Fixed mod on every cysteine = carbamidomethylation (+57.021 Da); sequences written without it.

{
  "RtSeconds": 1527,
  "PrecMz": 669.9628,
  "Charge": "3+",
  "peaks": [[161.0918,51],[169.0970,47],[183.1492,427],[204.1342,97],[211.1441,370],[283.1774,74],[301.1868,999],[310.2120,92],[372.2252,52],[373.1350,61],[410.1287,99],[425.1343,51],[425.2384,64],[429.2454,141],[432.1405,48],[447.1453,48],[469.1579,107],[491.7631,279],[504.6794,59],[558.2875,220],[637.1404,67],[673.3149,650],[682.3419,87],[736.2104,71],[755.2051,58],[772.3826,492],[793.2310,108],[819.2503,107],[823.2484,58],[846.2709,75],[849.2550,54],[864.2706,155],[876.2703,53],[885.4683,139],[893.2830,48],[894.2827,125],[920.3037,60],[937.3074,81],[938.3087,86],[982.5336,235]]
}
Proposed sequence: STPTAEDVTAPLVDEGAPGK and an iron(III) ion in place of three protons (+52.911 Da), position not fixed by the fragments, probability 90%
From protein: Microtubule-associated protein tau (MAPT, P10636)
Species: Homo sapiens
Peaks accounted for: 301.1868: y3; 673.3149: y7; 772.3826: y8; 183.1492: PL-CO internal; 211.1441: PL internal; 491.7631: y10^2+; 558.2875: y6; 429.2454: y5; 885.4683: y9; 204.1342: y2; 310.2120: PLV internal; 938.3087: b9-H2O M+1; 937.3074: b9-H2O; 283.1774: y3-H2O; 425.2384: PLVD internal; 373.1350: DEGA internal; 755.2051: b7; 372.2252: y4; 161.0918: a2; 169.0970: AP internal

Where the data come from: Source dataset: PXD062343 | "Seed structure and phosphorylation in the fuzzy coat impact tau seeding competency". Origin (species): Homo sapiens. The study asks how tau filament core structure and phosphorylation of the disordered fuzzy coat affect tau seeding in primary neurons and mice. For the proteomics part, tau was phosphorylated in vitro with single kinases (CK1 delta, GSK3 beta, SAPK4) or a combination of all three. Excised gel bands were analysed by LC-MS/MS to map phosphorylation sites against untreated tau, with one run per treatment. Recorded for this sample: treatment: GSK3 beta kinase. For digestion, trypsin was used. MS/MS on Orbitrap Exploris 480, fragmentation by HCD.